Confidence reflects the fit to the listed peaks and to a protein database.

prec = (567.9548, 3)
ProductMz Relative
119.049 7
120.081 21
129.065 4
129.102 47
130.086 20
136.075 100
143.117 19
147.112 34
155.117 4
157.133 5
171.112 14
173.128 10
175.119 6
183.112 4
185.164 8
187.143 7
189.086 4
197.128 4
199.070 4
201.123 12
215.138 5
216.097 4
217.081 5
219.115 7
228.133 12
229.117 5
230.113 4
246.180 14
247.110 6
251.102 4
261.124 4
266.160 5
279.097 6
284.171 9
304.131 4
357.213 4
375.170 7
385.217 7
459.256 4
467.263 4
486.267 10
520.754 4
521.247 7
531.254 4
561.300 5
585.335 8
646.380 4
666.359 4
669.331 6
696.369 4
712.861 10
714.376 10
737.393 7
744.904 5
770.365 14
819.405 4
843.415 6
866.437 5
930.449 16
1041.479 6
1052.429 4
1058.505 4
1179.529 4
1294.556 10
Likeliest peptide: GGLM(ox)VGIQSEEVTTHK
Assignment confidence: secure, 99%
Also possible: none
Modifications: oxidation on M4
Theoretical neutral mass: 1700.8403 Da
Precursor error: +1.3 ppm
Explained intensity: 37%
Precursor neutral mass: 1700.843 Da
Stretches of unproven order: G1-L3, V5-G6
Identified fragments: [(129.102, "y1-H2O"), (147.112, "y1"), (130.086, "y1-NH3"), (930.449, "y8"), (228.133, "b3"), (486.267, "y4"), (714.376, "y6"), (284.171, "y2"), (585.335, "y5"), (375.170, "b4"), (385.217, "y3"), (521.247, "y9-NH3^2"), (1041.479, "y9-NH3"), (843.415, "y7"), (266.160, "y2-H2O"), (1058.505, "y9"), (696.369, "y6-H2O"), (520.754, "y9-H2O^2"), (531.254, "b6"), (467.263, "b6-CH4SO"), (304.131, "int M(ox)VG")]

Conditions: Enzymatic digestion was performed using trypsin. MS instrument: Q Exactive Plus | fragmentation: HCD.